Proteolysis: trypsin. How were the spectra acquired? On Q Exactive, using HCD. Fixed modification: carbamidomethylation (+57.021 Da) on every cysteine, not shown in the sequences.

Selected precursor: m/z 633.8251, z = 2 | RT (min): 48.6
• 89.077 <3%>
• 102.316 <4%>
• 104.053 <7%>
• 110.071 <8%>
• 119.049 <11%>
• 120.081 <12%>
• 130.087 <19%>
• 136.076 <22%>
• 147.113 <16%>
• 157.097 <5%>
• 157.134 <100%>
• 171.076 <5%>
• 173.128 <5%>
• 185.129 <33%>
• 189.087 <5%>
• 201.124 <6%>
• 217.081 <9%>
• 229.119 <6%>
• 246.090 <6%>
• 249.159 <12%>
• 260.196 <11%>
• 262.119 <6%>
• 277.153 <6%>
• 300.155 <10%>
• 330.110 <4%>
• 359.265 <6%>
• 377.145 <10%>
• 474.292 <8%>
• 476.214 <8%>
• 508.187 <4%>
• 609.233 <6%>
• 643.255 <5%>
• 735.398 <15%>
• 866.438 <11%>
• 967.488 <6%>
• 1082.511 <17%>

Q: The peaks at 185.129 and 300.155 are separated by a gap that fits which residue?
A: Observed difference: 115.026. Matching residue: aspartate (D). Residue mass: 115.027.

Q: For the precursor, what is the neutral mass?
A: Take the m/z, subtract 1.00728, multiply what remains by 2, and you get 1265.636 Da.

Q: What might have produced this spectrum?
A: ALDTMNFDVIK 0.99

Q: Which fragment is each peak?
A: M immonium 104.053; F immonium 120.081; y1-NH3 130.087; y1 147.113; a2 157.134; b2 185.129; internal DT-CO 189.087; internal LD-CO 201.124; internal DT 217.081; internal LD 229.119; internal MN 246.090; y2 260.196; internal NF 262.119; b3 300.155; y3 359.265; internal NFD 377.145; y4 474.292; internal NFDV 476.214; internal MNFD 508.187; y6 735.398; y7 866.438; y8 967.488; y9 1082.511

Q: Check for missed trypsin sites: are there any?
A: No, none.

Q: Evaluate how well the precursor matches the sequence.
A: Calculated m/z 633.8236 implies an error of +2.4 ppm.

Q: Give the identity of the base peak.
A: The identity of the m/z 157.134 peak is a2: the first 2 residues (AL), charge 1+, minus CO.

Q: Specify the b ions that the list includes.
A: b2 and b3.